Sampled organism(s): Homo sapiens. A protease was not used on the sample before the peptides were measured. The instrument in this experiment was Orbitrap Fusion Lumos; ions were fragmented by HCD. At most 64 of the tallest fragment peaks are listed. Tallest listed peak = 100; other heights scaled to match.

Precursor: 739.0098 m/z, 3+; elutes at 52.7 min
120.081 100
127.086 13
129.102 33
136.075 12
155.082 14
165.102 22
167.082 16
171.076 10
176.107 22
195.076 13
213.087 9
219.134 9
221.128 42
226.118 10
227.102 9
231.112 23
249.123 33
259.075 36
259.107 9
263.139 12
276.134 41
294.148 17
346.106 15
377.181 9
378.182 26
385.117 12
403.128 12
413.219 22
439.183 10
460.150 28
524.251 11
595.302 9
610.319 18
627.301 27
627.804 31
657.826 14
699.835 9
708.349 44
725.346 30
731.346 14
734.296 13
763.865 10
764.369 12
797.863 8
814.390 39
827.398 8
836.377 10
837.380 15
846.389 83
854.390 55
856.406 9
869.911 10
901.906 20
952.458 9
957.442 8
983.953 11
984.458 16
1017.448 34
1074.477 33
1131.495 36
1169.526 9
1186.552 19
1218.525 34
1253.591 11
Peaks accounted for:
- imm. F, 120.08
- y14++, 846.39
- a2, 221.13
- y14-CH4SO++, 814.39
- b2, 249.12
- y10++ 13C, 627.80
- y10++, 627.30
- b3-H2O, 378.18
- b2-H2O, 231.11
- y15-NH3++, 901.91
- y2, 294.15
- y16++ 13C, 984.46
- y14-H2O++, 837.38
- y12-H2O++, 731.35
- imm. Y, 136.08
- y10, 1253.59
- y16++, 983.95
- b4, 524.25
- int(PDPE), 439.18
- y10-CH4SO++, 595.30
- int(TFQ), 377.18
- y13++, 797.86
Best match: FTFQPDPEPREYGQTQKM(+15.99)
Chance of being right: 0.90
Mods: oxidation on M18
Calculated mass: 2214.0052 Da
Error: +1.1 ppm
Explained intensity: 42%
Backbone bonds with an ion: 5 of 17
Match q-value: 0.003
Protein: 2-oxoisovalerate dehydrogenase subunit beta, mitochondrial (BCKDHB, P21953)
Location: 54-71
Neutral mass: 2214.008 Da
Order taken from the database: F1-T2, F3-Q4, D6-E8, P9-Q16, K17-M18